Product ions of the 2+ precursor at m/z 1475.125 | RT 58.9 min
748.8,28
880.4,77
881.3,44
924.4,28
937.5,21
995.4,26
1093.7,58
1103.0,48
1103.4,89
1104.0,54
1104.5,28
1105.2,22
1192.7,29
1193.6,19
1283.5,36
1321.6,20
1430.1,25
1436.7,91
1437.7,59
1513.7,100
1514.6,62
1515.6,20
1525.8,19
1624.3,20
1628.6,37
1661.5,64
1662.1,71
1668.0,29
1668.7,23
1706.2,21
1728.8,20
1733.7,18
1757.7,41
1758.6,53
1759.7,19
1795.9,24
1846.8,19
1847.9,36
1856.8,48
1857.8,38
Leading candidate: (+304.21)-DSVC(+57.02)GNGVVEDTEQC(+57.02)DC(+57.02)GSLC(+57.02)QR
Confidence: good, 90%
PTMs: a TMTpro tag on the N-terminus, carbamidomethylation on C4, carbamidomethylation on C15, carbamidomethylation on C17 and carbamidomethylation on C21
Calculated monoisotopic mass: 2948.2329 Da
Explained intensity: 54%
From protein: Uncharacterized protein (LOC709999, A0A1D5R6E7)
Taxon: Macaca mulatta
Precursor neutral mass: 2948.235 Da
Order taken from the database: D1-N6, G7-V8, T12-E13, Q14-C15, C17-R23
Annotated peaks: 880.4 -> y(7) | 995.4 -> y(8) | 1283.5 -> y(10) | 1513.7 -> y(12) | 1628.6 -> y(13) | 1757.7 -> y(14) | 1856.8 -> y(15) | 937.5 -> b(6) | 1093.7 -> b(8) | 1192.7 -> b(9) | 1321.6 -> b(10) | 1436.7 -> b(11) | 881.3 -> y(7)+i | 1193.6 -> b(9)+i | 1437.7 -> b(11)+i | 1514.6 -> y(12)+i | 1758.6 -> y(14)+i | 1857.8 -> y(15)+i

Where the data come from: The sample analysed here came from Macaca mulatta. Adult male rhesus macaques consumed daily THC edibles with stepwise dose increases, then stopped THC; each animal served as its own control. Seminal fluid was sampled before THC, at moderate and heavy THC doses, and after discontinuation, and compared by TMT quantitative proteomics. Experimental condition: run type: fraction series; material: seminal fluid; mixed conditions: pre-THC, moderate THC, heavy THC and post-discontinuation samples plus pooled reference. The protein sample was treated with trypsin for digestion. Acquisition was done on Orbitrap Fusion. Fragments were measured at unit resolution, so match them within 0.5 m/z.